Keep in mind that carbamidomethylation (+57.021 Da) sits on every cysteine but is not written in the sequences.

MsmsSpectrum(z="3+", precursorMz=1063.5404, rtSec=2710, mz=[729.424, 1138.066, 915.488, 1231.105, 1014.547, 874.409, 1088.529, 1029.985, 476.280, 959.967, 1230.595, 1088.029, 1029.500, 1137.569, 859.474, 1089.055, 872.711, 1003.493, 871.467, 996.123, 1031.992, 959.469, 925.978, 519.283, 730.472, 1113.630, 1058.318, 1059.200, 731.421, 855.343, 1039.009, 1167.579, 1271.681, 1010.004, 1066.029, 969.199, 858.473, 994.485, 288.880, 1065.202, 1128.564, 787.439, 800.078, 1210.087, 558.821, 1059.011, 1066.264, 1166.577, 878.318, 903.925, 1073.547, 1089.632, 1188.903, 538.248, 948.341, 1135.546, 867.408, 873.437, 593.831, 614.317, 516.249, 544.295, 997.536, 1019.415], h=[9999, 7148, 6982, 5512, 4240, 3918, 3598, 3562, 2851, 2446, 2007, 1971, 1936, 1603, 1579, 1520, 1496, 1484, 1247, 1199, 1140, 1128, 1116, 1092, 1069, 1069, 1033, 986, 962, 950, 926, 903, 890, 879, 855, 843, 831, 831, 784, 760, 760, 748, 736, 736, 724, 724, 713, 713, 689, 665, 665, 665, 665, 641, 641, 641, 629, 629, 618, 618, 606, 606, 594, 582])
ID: ILTVEDHYYEGGIGEAVASAVVGEPGVTVTR, probability 90%
Modified residues: none
Chemical formula: C141H222N36O48
Calculated monoisotopic mass: 3187.6037 Da
Precursor mass error: -1.4 ppm
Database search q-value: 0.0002
Neutral mass: 3187.599 Da
Residues the ladder does not order: I1-A16, V17-A18, S19-A20, P25-V27, T28-R31
Ions assigned:
y7 729.424
y9 915.488
b24++ isotope 1231.105
y10 1014.547
b16++ 874.409
b21++ isotope 1088.529
y4 476.280
b18++ isotope 959.967
b24++ 1230.595
b21++ 1088.029
b20-H2O++ 1029.500
b22++ 1137.569
b18++ 959.469
y11 1113.630
y13 1271.681
y8 858.473
b22-H2O++ 1128.564
y10-NH3 997.536

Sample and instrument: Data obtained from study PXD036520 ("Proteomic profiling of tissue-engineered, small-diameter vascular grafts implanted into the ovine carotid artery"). The sample under study is from Ovis aries. Enzyme used for proteolysis: trypsin. The instrument used was timsTOF Pro.